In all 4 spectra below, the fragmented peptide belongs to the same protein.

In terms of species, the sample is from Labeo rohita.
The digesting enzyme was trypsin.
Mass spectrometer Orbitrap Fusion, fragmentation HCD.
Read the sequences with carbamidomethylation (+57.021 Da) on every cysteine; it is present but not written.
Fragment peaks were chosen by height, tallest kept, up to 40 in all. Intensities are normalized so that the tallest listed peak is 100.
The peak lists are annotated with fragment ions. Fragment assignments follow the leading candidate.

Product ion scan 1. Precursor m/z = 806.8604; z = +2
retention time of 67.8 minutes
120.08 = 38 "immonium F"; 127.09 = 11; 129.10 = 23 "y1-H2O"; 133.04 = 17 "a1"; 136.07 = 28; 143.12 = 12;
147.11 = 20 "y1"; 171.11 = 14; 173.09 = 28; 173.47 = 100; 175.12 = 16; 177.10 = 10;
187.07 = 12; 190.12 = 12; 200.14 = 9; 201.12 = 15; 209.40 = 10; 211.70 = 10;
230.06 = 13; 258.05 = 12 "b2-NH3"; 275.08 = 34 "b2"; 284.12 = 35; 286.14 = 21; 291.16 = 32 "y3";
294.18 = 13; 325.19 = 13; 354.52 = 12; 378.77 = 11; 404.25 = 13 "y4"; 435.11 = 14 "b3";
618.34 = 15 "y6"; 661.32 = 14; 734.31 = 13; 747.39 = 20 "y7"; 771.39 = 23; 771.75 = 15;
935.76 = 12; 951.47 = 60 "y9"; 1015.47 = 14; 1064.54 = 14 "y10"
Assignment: CNCNLGFEVDISGK
Probability: 99%

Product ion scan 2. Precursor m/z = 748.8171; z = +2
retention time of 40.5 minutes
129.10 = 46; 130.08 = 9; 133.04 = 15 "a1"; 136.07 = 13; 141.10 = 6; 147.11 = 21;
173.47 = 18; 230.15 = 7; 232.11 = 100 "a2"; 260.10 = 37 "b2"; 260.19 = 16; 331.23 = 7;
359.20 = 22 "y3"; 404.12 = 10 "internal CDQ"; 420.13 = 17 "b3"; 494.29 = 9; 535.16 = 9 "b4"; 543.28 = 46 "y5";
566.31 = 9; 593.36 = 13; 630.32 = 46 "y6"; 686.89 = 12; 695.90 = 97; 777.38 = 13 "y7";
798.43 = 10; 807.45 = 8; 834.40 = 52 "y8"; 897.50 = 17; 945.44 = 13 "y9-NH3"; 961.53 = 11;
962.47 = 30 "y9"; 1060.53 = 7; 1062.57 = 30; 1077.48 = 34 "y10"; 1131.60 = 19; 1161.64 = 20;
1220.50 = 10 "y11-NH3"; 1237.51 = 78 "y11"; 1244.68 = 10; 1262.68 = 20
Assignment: CVCDQGFSPSPSR
Probability: 99%

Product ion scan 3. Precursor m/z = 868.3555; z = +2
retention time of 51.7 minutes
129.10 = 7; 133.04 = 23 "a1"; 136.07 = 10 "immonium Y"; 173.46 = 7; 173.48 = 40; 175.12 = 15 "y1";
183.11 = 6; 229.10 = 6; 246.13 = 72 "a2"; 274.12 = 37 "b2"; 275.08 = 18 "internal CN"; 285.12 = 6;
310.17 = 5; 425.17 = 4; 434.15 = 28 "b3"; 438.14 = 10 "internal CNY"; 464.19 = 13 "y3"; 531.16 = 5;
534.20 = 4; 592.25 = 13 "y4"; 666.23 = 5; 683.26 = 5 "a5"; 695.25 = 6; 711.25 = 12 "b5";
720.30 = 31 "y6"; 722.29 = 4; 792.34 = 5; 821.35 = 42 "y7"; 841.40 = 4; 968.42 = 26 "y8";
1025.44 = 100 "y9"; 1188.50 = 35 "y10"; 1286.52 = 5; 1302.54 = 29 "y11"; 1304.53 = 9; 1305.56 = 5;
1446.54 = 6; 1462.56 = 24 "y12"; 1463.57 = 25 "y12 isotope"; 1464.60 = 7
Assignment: CLCNYGFTGAQCER
Probability: 99%

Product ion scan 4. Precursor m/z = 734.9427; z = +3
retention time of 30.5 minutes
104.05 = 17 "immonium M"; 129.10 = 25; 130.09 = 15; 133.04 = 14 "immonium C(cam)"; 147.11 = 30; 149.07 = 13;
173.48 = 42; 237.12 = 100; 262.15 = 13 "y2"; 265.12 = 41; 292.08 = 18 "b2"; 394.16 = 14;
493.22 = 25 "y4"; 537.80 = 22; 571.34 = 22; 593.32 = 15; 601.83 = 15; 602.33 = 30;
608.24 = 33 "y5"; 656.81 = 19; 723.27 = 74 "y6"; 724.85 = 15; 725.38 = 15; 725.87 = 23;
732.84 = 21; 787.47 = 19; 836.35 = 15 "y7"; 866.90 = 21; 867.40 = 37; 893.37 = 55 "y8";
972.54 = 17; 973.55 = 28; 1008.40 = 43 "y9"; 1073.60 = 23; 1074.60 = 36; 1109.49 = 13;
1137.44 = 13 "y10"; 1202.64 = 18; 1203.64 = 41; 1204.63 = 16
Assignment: MCKDQNECEDGLDDCASR
Probability: 99%

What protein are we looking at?
Fibrillin-1 (ROHU_027527, A0A498M6Z5).